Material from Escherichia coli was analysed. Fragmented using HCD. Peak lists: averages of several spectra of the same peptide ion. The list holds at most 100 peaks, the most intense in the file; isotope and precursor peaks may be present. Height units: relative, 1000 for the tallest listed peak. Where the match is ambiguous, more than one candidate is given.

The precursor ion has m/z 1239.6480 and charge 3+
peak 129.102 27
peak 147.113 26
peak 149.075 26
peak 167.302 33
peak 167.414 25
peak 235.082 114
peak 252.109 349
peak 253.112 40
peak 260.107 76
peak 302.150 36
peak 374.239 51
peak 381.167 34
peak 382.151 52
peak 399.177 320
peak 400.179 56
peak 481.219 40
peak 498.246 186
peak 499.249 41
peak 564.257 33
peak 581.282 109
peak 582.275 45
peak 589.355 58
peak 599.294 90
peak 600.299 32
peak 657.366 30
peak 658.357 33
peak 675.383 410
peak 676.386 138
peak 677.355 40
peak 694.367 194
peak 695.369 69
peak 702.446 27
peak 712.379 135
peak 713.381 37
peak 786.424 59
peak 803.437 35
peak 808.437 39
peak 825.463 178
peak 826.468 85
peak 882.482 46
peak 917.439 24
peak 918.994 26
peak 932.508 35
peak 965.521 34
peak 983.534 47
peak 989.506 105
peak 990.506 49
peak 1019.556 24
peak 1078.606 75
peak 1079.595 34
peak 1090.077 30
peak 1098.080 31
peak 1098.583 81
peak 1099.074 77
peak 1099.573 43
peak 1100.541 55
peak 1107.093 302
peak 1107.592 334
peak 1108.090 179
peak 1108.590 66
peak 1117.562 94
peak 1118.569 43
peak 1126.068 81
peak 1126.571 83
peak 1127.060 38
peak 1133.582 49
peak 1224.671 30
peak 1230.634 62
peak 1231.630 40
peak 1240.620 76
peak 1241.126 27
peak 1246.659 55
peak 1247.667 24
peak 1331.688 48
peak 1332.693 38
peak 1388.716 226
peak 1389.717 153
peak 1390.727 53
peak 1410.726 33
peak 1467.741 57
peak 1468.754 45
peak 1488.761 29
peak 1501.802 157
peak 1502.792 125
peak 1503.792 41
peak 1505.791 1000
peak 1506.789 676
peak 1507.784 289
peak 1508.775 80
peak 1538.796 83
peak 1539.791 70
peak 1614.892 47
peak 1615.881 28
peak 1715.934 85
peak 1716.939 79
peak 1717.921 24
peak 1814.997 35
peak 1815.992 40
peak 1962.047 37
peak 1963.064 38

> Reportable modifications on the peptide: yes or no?
The answer is no.

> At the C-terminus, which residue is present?
Residue: lysine (K).

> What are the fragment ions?
y1 +K (147.113) | y3 +IN (374.239) | y6 +PGF (675.383) | y7 +Q (803.437) | y9 +GE (989.506) | y10 +Q (1117.562) | y11 +I (1230.634) | y12 +T (1331.688) | y13 +G (1388.716) | y14 +L (1501.802) | y15 +I (1614.892) | y16 +T (1715.934) | y17 +V (1814.997) | y18 +F (1962.047) | y20++ +NH (1107.093) | y1-H2O (129.102) | y6-NH3 (658.357) | y7-NH3 (786.424) | y10-NH3 (1100.541) | y20-H2O++ (1098.080) | y20-NH3++ (1098.583) | internal-PGF (302.150) | internal-NHF (399.177) | internal-NHFV (498.246) | internal-NHF iso1 (400.179) | internal-NHFV iso1 (499.249) | y6 iso1 (676.386) | y9 iso1 (990.506) | y20-NH3++ iso1 (1099.074) | y20-NH3++ iso2 (1099.573) | y20++ iso1 (1107.592) | y20++ iso2 (1108.090) | y20++ iso3 (1108.590) | y10 iso1 (1118.569) | y11 iso1 (1231.630) | y12 iso1 (1332.693) | y13 iso1 (1389.717) | y13 iso2 (1390.727) | y14 iso1 (1502.792) | y14 iso2 (1503.792) | y15 iso1 (1615.881) | y16 iso1 (1716.939) | y16 iso2 (1717.921) | y17 iso1 (1815.992) | y18 iso1 (1963.064)

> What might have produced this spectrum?
ARQSGFLDPVNYRNHFVTILGTIQGEQPGFINK (0.99)

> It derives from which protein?
Outer membrane protein Slp (slp, P37194), residues 96 to 128.